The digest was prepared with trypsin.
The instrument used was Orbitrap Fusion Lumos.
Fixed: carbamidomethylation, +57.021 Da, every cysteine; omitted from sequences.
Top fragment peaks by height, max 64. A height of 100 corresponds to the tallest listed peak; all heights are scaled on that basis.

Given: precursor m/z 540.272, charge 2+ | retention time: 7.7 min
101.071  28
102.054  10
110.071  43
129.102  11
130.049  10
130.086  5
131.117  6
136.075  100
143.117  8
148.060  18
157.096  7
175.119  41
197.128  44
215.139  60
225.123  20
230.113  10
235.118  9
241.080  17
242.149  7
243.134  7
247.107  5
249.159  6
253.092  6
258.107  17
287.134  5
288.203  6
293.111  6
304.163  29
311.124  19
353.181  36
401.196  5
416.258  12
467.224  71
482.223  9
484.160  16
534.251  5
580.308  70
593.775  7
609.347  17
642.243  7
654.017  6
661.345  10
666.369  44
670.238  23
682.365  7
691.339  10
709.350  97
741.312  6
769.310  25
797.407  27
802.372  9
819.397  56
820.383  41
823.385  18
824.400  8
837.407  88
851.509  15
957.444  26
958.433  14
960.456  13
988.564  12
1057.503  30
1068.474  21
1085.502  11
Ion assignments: y_1 +R 175.119, y_2 +E 304.163, y_3 +Y 467.224, y_4 +L 580.308, y_5 +E 709.350, y_6 +Q 837.407, b_2 +EL 243.134, y_2-NH3 287.134, y_5-H2O 691.339, y_6-H2O 819.397, y_6-NH3 820.383, b_2-H2O 225.123, b_3-H2O 353.181, b_4-H2O 482.223, a_1 102.054, a_2 215.139, QE-CO internal 230.113, LQ internal 242.149, QE internal 258.107, YE internal 293.111, QELY internal 534.251, imm(Q) 101.071, imm(Y) 136.075
Candidates, best first:
  ELQELYER (99%)
PTMs: none | Formula: C47H74N12O17 | Intensity explained: 57% | Bond coverage: 6 of 7 | Neutral mass: 1078.529 Da | Order not fixed by the main ion series: E1-L2